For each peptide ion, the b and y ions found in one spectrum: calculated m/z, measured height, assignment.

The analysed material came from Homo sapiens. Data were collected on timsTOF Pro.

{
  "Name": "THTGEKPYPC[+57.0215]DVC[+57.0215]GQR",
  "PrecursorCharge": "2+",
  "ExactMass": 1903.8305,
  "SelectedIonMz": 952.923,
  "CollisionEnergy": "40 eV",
  "ms2": {"340.1616": [505, "b3"],"526.2256": [670, "b5"],"619.2980": [999, "y5"],"654.3206": [494, "b6"],"751.3734": [540, "b7"],"914.4366": [611, "b8"],"1251.5245": [435, "y10"],"1286.5470": [576, "b11"],"1379.6195": [118, "y11"]}
}

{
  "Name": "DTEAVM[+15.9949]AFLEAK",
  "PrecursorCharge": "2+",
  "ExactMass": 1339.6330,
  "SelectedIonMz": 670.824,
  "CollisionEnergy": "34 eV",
  "ms2": {"217.0819": [350, "b2"],"346.1245": [999, "b3"],"347.1925": [846, "y3"],"417.1616": [576, "b4"],"460.2766": [860, "y4"],"516.2300": [489, "b5"],"607.3450": [737, "y5"],"663.2654": [335, "b6"],"678.3821": [539, "y6"],"734.3026": [539, "b7"],"825.4175": [642, "y7"],"881.3710": [314, "b8"],"924.4859": [299, "y8"],"995.5230": [539, "y9"],"1124.5657": [408, "y10"]}
}

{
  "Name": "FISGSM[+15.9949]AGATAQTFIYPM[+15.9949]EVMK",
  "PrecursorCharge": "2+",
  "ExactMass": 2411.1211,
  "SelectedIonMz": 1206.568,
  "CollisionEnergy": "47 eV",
  "ms2": {"710.3178": [445, "b7"],"750.3525": [698, "y6"],"767.3392": [999, "b8"],"913.4158": [470, "y7"],"1499.7198": [277, "b15"]}
}

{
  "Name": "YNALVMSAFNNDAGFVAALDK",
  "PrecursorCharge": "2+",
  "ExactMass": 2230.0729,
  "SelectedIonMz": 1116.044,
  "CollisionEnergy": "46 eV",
  "ms2": {"262.1397": [795, "y2"],"278.1135": [540, "b2"],"349.1506": [805, "b3"],"375.2238": [245, "y3"],"446.2609": [112, "y4"],"462.2347": [652, "b4"],"517.2980": [560, "y5"],"561.3031": [428, "b5"],"616.3665": [612, "y6"],"692.3436": [999, "b6"],"779.3756": [265, "b7"],"820.4564": [479, "y8"],"850.4128": [398, "b8"],"1006.5204": [612, "y10"],"1111.5240": [357, "b10"],"1120.5634": [255, "y11"],"1234.6062": [449, "y12"],"1381.6747": [275, "y13"],"1452.7118": [377, "y14"],"1670.7843": [540, "y16"]}
}

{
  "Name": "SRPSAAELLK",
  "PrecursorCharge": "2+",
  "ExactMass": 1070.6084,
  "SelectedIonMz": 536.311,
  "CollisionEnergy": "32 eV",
  "ms2": {"260.1969": [157, "y2"],"373.2809": [273, "y3"],"428.2252": [101, "b4"],"499.2623": [144, "b5"],"502.3235": [157, "y4"],"570.2994": [342, "b6"],"573.3607": [67, "y5"],"644.3978": [82, "y6"],"699.3420": [999, "b7"],"731.4298": [129, "y7"],"812.4261": [607, "b8"],"828.4825": [67, "y8"],"925.5101": [276, "b9"]}
}

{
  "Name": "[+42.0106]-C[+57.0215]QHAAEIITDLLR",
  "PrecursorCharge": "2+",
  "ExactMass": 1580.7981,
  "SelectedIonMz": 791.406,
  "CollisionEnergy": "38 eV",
  "ms2": {"331.1071": [365, "b2"],"401.2871": [460, "y3"],"468.1660": [87, "b3"],"516.3140": [348, "y4"],"539.2031": [704, "b4"],"610.2402": [235, "b5"],"617.3617": [400, "y5"],"730.4457": [999, "y6"],"739.2828": [443, "b6"],"843.5298": [96, "y7"],"852.3669": [521, "b7"],"965.4509": [304, "b8"],"972.5724": [487, "y8"],"1043.6095": [408, "y9"],"1066.4987": [391, "b9"],"1114.6466": [452, "y10"],"1251.7056": [200, "y11"]}
}